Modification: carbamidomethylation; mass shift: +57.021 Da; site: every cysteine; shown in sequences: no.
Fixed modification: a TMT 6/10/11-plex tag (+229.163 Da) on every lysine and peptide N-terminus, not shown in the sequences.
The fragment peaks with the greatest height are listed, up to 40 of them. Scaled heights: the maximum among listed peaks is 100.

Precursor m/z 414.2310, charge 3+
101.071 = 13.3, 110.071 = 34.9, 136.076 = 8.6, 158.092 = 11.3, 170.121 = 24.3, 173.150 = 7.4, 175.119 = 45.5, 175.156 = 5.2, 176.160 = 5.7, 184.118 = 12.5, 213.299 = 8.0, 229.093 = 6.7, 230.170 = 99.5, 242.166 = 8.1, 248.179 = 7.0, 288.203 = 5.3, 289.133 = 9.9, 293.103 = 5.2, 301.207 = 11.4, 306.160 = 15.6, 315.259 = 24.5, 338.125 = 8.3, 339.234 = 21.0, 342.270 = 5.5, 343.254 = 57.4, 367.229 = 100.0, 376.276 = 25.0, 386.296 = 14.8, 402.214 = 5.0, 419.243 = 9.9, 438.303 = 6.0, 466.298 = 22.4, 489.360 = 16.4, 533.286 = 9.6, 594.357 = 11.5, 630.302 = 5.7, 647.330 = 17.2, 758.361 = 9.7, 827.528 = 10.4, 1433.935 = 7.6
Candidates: {"HVQNNLMR": "99%"}
Modifications: only the fixed ones
Molecular formula: C49[13C]4H90N17[15N]O14S
Cleavages seen: 7 of 7
Taxon: Homo sapiens
What each peak is: 101.071 immonium Q, 110.071 immonium H, 158.092 y1-NH3, 175.119 y1, 184.118 b1 2+, 229.093 int(NN), 230.170 cleaved tag, 289.133 y2-NH3, 306.160 y2, 339.234 a1, 367.229 b1, 402.214 y3-NH3, 419.243 y3, 438.303 a2, 466.298 b2, 533.286 y4, 594.357 b3, 630.302 y5-NH3, 647.330 y5, 758.361 y6-NH3

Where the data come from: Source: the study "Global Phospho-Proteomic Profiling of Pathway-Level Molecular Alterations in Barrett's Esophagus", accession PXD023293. Sample from Homo sapiens. Conditions of this sample: material: esophageal biopsy; multiplexed: Barrett's esophagus, paired adjacent normal and non-Barrett's control biopsies. The protease used was trypsin. The spectra were recorded on Q Exactive HF-X. The peak lists were processed by MaxQuant, which moves fragments of known charge to their 1+ m/z.